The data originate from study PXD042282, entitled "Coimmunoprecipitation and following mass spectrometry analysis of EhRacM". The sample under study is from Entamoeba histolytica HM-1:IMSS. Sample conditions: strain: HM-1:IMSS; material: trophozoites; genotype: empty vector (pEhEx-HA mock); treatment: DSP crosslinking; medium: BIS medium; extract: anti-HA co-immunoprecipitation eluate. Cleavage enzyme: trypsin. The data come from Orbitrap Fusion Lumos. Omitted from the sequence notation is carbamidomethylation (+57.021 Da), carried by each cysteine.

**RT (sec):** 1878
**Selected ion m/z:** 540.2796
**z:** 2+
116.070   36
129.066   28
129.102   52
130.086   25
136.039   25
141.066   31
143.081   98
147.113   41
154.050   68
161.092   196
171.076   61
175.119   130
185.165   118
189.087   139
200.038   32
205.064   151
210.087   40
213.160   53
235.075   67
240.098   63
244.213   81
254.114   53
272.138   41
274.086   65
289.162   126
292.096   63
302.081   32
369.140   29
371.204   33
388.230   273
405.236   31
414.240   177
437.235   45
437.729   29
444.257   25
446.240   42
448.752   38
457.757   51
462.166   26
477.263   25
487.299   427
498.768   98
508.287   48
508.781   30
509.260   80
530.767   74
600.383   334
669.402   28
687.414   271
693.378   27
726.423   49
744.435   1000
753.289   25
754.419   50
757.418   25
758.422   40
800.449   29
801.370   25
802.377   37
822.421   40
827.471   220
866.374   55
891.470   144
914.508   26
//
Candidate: TSM(+15.99)GSIVVNR
Posterior probability: 99%
Modified residues: oxidation on M3
Chemical formula: C43H78N14O16S
Share of listed intensity explained: 73%
Backbone bonds with an ion: 8 of 9
From protein: proteasome endopeptidase complex (EHI_024470, C4M0I9)
Residues: 34-43
Protein's organism: Entamoeba histolytica
Neutral mass: 1078.545 Da
Stretches of unproven order: T1-S2
Peak assignments: y7 (744.435); y4 (487.299); y5 (600.383); y3 (388.230); y6 (687.414); y8-CH4SO (827.471); a2 (161.092); y8-CH4SO^2+ (414.240); int(M(+15.99)G) (205.064); y8 (891.470); b2 (189.087); y1 (175.119); y2 (289.162); int(IV-CO) (185.165); int(SM(+15.99)) (235.075); int(SM(+15.99)G-H2O) (274.086); int(SM(+15.99)G) (292.096); b2-H2O (171.076); int(IV) (213.160); y7-H2O (726.423); y8-H2O^2+ (437.235); y8^2+ (446.240); y2-NH3 (272.138); y3-NH3 (371.204); y8-NH3^2+ (437.729); y6-H2O (669.402); b5-H2O (462.166); y9-CH4SO (914.508)